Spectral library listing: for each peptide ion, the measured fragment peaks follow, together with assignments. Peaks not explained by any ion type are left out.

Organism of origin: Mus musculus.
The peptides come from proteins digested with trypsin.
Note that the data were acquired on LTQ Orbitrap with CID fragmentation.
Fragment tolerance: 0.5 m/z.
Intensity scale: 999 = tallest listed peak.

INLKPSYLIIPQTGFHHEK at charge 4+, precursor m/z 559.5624
465.31 106 b8^2
469.37 46 b4
522.13 168 b9^2
540.94 999 y9^2
578.64 53 b10^2
597.52 432 y10^2
654.12 446 y11^2
670.41 242 y17^3
708.38 204 y18^3
710.29 46 y12^2
816.56 49 b7
929.61 99 b8
930.62 44 b8 iso1
1042.75 74 b9
1043.67 51 b9 iso1
How sure: very high, 99%

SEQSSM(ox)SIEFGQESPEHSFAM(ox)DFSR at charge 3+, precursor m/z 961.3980
670.47 173 y11^2
713.98 191 y12^2
842.78 177 y14^2
871.20 556 y15^2
889.67 999 y23^3 or y7
944.26 579 y16^2
1009.19 836 y17^2
1065.81 286 y18^2
1109.20 592 y19^2
1182.77 269 y20^2
1226.28 686 y21^2
1269.78 864 y22^2
1333.79 173 y23^2
How sure: very high, 99%

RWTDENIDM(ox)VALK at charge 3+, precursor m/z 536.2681
402.02 132 b6^2
444.39 295 b3
458.41 491 b7^2
460.30 111 y8^2
577.46 151 y5
674.51 504 b11^2
688.44 171 b5
692.48 999 y6
693.53 104 y6 iso1
731.01 316 b12^2
802.43 451 b6
803.56 83 b6 iso1
How sure: very high, 99%

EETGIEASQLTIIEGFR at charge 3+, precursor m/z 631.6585
322.39 117 y2
379.34 500 y3
508.30 373 y4
512.38 381 b5-H2O
530.11 209 b10^2 or y9-H2O^2
571.36 289 b11-H2O^2
573.55 108 y10-H2O^2
580.44 205 b11^2
618.03 131 y11^2
621.39 999 y5
622.54 206 y5 iso1
637.06 104 b12^2
682.56 386 y12^2
684.57 108 b13-H2O^2
693.64 406 b13^2
730.41 145 b7
734.55 209 y6
757.94 310 b14^2
786.41 137 b15^2
835.66 272 y7
945.53 144 b9
1141.61 171 b11-H2O
1272.79 104 b12
How sure: very high, 99%